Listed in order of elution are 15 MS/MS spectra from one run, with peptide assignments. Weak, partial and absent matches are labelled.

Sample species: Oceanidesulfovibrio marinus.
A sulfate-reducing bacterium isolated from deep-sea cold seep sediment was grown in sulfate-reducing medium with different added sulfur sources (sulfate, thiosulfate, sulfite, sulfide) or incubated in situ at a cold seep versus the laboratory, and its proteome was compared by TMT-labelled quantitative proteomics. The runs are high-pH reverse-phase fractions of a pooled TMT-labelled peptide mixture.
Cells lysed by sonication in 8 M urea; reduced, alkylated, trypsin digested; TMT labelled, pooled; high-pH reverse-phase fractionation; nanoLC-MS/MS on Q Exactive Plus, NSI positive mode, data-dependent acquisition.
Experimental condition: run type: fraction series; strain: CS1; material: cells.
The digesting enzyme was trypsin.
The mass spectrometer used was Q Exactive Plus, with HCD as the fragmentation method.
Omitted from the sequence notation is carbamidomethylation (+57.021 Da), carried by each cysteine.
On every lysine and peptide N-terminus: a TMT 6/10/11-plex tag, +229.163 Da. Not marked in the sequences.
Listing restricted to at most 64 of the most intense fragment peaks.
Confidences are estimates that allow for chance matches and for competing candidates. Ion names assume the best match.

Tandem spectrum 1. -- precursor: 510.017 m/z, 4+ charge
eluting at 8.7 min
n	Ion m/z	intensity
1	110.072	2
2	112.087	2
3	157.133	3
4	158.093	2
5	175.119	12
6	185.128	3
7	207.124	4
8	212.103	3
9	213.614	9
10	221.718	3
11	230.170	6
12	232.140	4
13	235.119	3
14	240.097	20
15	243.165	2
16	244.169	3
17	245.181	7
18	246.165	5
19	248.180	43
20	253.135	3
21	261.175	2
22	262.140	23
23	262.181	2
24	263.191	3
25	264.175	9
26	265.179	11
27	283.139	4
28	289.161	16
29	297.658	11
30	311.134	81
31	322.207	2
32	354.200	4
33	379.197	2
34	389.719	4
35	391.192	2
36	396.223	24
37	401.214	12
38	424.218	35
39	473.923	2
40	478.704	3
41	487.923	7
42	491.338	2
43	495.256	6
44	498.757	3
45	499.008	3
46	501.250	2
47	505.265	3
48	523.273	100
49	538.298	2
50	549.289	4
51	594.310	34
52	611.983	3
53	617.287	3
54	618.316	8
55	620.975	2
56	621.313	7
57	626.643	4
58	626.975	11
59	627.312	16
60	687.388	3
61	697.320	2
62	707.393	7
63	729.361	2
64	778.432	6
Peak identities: none
Sequences that fit: not identified

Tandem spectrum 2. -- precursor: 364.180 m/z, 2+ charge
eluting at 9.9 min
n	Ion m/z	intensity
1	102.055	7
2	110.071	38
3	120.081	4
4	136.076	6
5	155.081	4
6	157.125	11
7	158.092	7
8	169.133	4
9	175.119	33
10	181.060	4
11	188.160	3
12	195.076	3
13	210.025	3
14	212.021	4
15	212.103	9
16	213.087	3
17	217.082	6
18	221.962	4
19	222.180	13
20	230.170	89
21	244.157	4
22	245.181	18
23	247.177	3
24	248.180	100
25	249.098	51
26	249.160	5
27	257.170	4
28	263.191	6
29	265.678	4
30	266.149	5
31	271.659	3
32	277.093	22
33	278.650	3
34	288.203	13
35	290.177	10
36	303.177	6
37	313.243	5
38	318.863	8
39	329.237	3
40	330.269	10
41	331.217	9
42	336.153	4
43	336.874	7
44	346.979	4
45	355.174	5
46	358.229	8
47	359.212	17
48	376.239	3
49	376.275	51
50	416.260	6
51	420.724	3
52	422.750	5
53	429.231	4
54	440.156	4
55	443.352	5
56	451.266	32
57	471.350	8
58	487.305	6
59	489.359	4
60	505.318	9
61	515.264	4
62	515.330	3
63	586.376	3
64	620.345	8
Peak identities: none
Sequences that fit: no confident match

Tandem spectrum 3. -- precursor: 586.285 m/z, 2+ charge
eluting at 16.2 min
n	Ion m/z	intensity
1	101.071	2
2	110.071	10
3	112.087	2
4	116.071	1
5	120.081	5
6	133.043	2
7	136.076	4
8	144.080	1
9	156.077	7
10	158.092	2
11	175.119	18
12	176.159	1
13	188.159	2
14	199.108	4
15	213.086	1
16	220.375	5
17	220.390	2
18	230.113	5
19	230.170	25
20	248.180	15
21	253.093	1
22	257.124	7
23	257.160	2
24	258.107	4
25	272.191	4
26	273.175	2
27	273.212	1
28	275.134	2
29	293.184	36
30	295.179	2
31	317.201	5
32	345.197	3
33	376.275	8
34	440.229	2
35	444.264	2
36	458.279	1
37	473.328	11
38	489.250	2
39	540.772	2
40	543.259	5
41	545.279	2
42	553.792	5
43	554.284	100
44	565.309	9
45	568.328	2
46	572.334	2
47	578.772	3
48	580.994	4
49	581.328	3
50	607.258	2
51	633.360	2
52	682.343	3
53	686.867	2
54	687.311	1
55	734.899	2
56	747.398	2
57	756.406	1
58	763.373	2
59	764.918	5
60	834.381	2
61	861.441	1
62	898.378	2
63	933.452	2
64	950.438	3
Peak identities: 175.119: y(1); 565.309: y(5); 345.197: b(1); 607.258: b(3); 898.378: b(6); 158.092: y(1)-NH3; 257.160: y(2)-NH3; 763.373: y(7)-CH4SO; 543.259: b(3)-CH4SO; 687.311: b(5)-CH4SO; 834.381: b(6)-CH4SO; 933.452: b(7)-CH4SO; 317.201: a(1); 554.284: precursor-CH4SO++; 112.087: immonium R-NH3; 120.081: immonium F; 230.170: tag ion
Sequences that fit:
* DM[Oxidation]DGSFVR: 0.60

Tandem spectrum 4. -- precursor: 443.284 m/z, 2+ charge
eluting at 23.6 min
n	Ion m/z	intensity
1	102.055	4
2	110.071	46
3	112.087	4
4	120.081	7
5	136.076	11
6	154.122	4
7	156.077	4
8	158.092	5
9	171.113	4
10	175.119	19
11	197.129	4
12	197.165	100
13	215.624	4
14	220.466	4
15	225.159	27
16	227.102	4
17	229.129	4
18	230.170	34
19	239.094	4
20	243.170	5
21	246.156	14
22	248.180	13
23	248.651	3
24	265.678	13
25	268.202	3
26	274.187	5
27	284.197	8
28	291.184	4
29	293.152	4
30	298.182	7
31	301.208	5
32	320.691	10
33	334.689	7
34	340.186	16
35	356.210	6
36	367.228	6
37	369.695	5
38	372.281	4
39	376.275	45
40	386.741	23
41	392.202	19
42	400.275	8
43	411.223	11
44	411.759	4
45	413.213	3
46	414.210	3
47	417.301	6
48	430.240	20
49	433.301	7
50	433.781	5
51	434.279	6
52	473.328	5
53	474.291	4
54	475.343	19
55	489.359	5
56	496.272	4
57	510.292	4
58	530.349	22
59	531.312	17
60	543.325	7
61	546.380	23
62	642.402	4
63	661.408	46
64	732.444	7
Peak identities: none
Sequences that fit: unidentified

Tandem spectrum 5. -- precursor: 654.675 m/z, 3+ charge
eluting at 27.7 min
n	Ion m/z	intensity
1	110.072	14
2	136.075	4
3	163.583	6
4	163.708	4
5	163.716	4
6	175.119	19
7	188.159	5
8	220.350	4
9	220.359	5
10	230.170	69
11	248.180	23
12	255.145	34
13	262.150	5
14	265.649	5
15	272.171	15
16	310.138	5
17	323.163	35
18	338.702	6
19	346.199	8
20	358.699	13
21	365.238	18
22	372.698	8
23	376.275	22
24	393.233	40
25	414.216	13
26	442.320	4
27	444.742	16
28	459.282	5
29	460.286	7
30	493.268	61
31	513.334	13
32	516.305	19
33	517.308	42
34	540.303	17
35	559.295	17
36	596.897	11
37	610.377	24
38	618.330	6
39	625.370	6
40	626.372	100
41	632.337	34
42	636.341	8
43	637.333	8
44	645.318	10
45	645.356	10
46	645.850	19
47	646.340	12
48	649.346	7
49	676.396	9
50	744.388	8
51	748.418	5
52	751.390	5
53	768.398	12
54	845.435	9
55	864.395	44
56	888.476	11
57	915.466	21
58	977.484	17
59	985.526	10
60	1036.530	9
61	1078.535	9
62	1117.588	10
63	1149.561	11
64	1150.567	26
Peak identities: 376.275: y(1); 513.334: y(2); 676.396: y(3); 338.702: y(3)++; 888.476: y(5); 444.742: y(5)++; 985.526: y(6); 493.268: y(6)++; 618.330: b(4); 864.395: b(6); 977.484: b(7); 310.138: int. PPD; 110.072: immonium H; 136.075: immonium Y; 230.170: tag ion
Sequences that fit:
* ETTGMDIPPDYHK: 0.90
Residues whose order the peaks leave open: E1-G4, M5-D6, P9-D10

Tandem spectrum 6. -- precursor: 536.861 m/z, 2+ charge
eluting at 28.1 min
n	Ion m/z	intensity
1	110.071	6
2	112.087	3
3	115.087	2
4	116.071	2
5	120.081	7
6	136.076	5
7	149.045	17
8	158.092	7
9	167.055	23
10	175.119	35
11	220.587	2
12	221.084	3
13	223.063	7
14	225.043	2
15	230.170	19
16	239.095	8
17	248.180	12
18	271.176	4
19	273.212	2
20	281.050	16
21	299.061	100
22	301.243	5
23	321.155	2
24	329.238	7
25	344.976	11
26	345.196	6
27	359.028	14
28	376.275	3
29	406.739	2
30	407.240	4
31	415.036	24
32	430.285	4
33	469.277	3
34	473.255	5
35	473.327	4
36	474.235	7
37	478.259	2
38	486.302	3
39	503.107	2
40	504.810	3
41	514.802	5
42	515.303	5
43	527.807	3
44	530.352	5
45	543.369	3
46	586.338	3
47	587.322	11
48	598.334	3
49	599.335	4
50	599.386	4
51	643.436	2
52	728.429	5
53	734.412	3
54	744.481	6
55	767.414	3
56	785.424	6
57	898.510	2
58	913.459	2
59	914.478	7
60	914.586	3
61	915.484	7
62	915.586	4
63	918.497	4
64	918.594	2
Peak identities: none
Sequences that fit: no peptide assigned
Several fragments fit a peptide of similar m/z: DELPTLR (2+, m/z 536.81): 175.119: y(1); 486.302: y(4); 587.322: b(3); 599.386: y(5); 728.429: y(6); 785.424: b(5); 898.510: b(6)

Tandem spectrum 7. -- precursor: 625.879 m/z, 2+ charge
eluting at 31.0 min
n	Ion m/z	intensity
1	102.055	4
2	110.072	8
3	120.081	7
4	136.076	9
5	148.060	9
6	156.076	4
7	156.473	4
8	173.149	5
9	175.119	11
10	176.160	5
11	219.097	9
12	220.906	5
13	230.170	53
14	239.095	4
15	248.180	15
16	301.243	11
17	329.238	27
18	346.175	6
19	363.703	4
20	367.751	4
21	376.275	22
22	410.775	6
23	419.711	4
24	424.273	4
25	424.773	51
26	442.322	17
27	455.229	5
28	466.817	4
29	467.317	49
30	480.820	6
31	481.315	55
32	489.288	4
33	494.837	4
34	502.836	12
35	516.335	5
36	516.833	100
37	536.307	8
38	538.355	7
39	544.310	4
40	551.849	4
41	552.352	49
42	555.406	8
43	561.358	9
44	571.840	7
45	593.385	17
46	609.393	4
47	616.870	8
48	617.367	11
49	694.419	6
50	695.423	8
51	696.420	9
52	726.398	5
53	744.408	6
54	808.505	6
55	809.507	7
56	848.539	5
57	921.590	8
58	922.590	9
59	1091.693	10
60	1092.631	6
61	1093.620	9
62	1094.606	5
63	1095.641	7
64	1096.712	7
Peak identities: none
Sequences that fit: no reliable match

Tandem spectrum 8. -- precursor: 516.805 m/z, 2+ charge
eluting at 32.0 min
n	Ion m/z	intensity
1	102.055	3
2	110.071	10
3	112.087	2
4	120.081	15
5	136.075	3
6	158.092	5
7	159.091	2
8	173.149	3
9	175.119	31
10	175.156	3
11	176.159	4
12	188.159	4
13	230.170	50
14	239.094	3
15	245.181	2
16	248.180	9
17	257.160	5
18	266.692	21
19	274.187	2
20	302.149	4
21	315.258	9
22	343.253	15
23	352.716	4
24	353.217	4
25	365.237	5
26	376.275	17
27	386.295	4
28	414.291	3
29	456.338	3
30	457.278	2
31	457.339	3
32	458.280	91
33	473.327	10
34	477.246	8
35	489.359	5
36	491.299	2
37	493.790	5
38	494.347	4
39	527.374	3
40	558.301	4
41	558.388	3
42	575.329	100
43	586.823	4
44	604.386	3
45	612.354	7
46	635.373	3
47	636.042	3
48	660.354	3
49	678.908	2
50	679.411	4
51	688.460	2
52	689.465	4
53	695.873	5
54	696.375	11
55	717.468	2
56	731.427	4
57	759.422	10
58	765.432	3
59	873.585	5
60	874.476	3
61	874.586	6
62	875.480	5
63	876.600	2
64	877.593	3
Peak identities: 175.119: y(1); 274.187: y(2); 575.329: y(5); 343.253: b(1); 458.280: b(2); 612.354: b(4); 759.422: b(5); 158.092: y(1)-NH3; 257.160: y(2)-NH3; 558.301: y(5)-NH3; 315.258: a(1); 731.427: a(5); 302.149: int. PGF; 112.087: immonium R-NH3; 120.081: immonium F; 230.170: tag ion
Sequences that fit:
* LDPGFVR: 0.75

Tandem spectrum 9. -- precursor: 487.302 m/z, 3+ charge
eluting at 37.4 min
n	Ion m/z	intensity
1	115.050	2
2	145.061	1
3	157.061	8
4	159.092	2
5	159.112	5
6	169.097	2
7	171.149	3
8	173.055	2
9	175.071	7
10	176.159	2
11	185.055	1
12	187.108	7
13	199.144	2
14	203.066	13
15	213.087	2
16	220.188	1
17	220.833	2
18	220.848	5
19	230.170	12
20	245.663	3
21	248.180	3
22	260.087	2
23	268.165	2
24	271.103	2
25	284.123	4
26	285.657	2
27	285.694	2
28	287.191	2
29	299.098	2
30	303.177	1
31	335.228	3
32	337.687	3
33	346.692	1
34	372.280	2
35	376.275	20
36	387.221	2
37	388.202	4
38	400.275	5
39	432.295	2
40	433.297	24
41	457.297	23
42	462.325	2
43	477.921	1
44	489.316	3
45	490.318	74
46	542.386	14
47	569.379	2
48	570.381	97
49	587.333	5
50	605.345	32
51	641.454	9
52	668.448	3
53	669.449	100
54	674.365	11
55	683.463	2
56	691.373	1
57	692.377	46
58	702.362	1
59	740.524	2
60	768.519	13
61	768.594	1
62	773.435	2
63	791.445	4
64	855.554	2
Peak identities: none
Sequences that fit: none found

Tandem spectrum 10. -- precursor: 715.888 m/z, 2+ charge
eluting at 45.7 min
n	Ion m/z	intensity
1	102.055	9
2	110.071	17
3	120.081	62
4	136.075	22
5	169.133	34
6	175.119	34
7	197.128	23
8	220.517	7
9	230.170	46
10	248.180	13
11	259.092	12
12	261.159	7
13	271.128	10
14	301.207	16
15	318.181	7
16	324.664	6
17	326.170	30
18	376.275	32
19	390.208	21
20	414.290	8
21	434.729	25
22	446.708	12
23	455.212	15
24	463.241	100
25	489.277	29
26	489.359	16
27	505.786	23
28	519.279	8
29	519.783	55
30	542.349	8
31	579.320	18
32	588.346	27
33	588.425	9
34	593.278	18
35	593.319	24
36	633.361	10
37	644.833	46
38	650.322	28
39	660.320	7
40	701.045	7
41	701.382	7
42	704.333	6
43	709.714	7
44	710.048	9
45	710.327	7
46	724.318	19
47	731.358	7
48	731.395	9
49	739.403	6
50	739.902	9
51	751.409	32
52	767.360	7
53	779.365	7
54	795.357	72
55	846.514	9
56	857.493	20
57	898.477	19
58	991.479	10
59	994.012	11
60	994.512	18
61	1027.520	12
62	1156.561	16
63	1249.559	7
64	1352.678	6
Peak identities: none
Sequences that fit: not identified

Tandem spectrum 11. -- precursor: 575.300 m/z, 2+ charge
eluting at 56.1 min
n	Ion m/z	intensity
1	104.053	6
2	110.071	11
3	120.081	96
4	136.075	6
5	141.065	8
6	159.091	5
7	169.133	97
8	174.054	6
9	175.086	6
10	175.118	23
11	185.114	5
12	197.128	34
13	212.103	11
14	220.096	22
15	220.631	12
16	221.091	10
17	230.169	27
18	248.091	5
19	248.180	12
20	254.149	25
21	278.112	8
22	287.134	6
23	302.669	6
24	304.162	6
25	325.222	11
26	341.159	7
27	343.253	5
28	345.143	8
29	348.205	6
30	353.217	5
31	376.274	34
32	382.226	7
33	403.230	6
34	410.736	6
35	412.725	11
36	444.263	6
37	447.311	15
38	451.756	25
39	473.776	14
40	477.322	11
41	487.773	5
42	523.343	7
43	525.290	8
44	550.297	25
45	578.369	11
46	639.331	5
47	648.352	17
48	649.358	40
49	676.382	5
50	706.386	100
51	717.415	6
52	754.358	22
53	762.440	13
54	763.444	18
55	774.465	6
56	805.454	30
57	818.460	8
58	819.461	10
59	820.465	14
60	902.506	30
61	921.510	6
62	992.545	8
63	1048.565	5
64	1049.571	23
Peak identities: none
Sequences that fit: no peptide assigned

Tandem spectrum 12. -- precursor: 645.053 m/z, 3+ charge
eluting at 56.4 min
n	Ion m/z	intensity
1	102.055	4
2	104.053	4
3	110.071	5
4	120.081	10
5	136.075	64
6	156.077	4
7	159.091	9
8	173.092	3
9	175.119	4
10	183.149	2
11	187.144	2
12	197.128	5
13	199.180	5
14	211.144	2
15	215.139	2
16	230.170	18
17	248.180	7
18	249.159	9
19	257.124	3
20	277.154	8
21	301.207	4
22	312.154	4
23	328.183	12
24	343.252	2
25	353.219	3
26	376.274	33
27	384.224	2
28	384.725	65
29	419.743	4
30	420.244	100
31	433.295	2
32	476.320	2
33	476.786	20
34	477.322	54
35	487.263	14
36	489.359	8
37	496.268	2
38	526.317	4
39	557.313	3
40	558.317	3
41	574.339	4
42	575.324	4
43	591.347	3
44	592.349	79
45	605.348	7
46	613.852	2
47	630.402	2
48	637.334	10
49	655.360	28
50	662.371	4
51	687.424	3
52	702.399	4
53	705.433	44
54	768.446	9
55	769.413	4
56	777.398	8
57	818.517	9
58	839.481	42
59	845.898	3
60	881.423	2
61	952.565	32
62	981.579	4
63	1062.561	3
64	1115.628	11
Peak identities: none
Sequences that fit: not identified

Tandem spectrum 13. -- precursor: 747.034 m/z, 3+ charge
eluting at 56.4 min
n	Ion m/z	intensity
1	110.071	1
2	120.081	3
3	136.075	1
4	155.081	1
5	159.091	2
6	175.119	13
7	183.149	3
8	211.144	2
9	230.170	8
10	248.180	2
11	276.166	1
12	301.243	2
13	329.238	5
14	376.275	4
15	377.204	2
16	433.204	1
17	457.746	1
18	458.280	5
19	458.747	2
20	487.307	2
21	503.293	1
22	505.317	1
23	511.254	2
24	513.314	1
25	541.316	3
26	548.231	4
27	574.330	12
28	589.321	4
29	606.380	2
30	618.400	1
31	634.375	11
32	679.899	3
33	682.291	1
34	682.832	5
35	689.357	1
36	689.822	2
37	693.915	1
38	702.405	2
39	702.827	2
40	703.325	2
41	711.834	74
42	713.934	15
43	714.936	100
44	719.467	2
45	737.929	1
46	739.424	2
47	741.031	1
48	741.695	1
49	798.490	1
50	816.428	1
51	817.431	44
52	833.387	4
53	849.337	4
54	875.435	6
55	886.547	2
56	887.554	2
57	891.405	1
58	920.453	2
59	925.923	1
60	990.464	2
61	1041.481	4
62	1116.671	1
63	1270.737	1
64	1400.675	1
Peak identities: none
Sequences that fit: no confident match

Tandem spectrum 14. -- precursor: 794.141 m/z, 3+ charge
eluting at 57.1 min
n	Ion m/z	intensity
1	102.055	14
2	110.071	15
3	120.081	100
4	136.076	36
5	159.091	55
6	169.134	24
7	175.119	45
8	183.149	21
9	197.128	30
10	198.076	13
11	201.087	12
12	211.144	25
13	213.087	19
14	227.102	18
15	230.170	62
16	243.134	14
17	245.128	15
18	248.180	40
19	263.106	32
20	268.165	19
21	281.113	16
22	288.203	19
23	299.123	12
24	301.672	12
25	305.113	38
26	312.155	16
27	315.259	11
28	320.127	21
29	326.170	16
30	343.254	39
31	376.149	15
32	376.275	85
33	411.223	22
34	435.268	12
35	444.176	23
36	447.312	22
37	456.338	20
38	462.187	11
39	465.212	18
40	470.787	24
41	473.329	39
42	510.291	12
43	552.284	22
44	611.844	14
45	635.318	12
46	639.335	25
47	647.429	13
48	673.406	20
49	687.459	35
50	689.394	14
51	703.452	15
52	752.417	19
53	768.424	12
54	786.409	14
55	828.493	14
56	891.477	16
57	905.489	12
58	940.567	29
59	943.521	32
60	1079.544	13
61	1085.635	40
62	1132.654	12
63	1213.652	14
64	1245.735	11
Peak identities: 175.119: y(1); 689.394: y(7); 1085.635: y(11); 673.406: b(5); 940.567: b(8); 102.055: immonium E; 230.170: tag ion
Sequences that fit:
* TGALTPVAILEPVSLAGVTVSR: 0.60

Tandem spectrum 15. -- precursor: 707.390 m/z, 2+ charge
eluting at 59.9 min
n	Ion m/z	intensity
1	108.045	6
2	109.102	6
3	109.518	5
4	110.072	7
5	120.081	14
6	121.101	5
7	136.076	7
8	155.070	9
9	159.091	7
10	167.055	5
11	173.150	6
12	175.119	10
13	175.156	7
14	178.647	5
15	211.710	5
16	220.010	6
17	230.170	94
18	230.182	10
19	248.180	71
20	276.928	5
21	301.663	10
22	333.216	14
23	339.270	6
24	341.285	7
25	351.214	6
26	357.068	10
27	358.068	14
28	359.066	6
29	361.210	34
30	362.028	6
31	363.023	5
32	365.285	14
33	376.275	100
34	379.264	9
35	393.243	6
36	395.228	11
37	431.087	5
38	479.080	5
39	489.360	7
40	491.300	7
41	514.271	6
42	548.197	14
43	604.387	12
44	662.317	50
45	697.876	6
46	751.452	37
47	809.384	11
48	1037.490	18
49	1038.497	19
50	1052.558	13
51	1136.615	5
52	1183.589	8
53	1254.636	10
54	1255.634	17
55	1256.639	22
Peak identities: none
Sequences that fit: no reliable match
Several fragments fit a peptide of similar m/z: MWDFLDK (2+, m/z 706.89): 376.275: y(1); 491.300: y(2); 604.387: y(3); 662.317: b(3); 751.452: y(4); 809.384: b(4); 1037.490: b(6); 1052.558: y(6)